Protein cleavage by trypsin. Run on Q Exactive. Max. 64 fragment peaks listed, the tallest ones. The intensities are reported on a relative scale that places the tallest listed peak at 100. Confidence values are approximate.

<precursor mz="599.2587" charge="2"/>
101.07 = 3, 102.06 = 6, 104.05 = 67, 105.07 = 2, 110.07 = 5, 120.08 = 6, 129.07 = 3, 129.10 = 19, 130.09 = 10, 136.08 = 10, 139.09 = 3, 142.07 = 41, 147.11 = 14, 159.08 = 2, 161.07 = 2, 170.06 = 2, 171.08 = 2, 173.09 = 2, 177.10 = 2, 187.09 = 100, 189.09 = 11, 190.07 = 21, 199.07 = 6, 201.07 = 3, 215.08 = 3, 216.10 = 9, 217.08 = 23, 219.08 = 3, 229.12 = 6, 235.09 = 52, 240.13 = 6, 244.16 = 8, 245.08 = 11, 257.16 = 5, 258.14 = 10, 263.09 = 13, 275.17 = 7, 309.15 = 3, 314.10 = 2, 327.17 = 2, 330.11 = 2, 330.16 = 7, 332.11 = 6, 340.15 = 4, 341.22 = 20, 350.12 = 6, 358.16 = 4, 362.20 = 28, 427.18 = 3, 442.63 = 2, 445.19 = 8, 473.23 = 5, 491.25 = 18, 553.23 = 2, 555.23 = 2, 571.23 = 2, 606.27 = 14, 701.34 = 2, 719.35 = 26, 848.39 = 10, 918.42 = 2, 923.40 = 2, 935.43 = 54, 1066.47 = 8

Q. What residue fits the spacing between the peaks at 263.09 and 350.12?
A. Here the gap is 87.03, a match for serine (S) with its residue mass of 87.03.

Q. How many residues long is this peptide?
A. 10 residues.

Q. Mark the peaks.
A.
- y(1), 147.11
- y(2), 275.17
- y(3), 362.20
- y(4), 491.25
- y(5), 606.27
- y(6), 719.35
- y(7), 848.39
- y(8), 935.43
- y(9), 1066.47
- b(2), 263.09
- b(3), 350.12
- y(1)-18, 129.10
- y(1)-17, 130.09
- y(2)-18, 257.16
- y(2)-17, 258.14
- y(4)-18, 473.23
- y(6)-18, 701.34
- b(2)-18, 245.08
- b(3)-18, 332.11
- a(2), 235.09
- int. SE-28, 189.09
- int. SE-18, 199.07
- int. MS-18, 201.07
- int. SQ, 216.10
- int. SE, 217.08
- int. MS, 219.08
- int. LD, 229.12
- int. SEL, 330.16
- int. ELD-18, 340.15
- int. ELD, 358.16
- int. SELD, 445.19
- immonium Q, 101.07
- immonium E, 102.06
- immonium M, 104.05

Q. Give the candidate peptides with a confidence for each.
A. MMSELDESQK
Probability correct: 99%
Other possibilities: none in contention